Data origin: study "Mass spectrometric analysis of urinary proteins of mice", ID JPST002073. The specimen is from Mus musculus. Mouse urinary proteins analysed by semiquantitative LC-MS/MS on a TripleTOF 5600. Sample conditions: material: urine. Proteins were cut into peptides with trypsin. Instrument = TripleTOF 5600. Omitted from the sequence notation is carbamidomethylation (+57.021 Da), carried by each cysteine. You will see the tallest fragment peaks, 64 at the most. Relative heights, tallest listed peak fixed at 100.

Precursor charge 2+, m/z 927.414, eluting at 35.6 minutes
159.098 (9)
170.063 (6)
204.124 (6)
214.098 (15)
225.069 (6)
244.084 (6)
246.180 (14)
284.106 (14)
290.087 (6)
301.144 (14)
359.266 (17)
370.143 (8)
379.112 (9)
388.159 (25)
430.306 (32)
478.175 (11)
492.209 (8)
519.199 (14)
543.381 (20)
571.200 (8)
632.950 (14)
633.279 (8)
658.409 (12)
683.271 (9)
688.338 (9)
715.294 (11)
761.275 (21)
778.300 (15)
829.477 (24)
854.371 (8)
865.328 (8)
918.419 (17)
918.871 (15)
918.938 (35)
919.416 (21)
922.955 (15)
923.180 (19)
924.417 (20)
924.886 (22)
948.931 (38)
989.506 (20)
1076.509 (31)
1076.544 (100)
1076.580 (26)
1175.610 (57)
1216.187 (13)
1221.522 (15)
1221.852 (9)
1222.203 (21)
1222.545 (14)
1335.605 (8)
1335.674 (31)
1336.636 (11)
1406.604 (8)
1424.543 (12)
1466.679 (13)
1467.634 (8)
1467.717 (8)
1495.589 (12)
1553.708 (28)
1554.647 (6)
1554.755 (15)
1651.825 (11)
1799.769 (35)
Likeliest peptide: WNSMCVSCGNDIALVK
Assignment confidence: 99%
Mods: only the fixed ones; Molecular formula: C77H124N22O25S3; Explained intensity: 45%; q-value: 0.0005; Protein match: Chymotrypsin-like elastase family member 3B (Cela3b, Q9CQ52); Observed mass: 1852.813 Da
Interpreted peaks: 246.180 y2; 284.106 b2-NH3; 359.266 y3; 379.112 int. SMC; 388.159 b3; 430.306 y4; 478.175 int. SMCV; 519.199 b4; 543.381 y5; 658.409 y6; 761.275 b6-NH3; 778.300 b6; 829.477 y8; 865.328 b7; 918.419 precursor-H2O++; 989.506 y9; 1076.544 y10; 1175.610 y11; 1424.543 b12; 1466.679 y13; 1495.589 b13; 1553.708 y14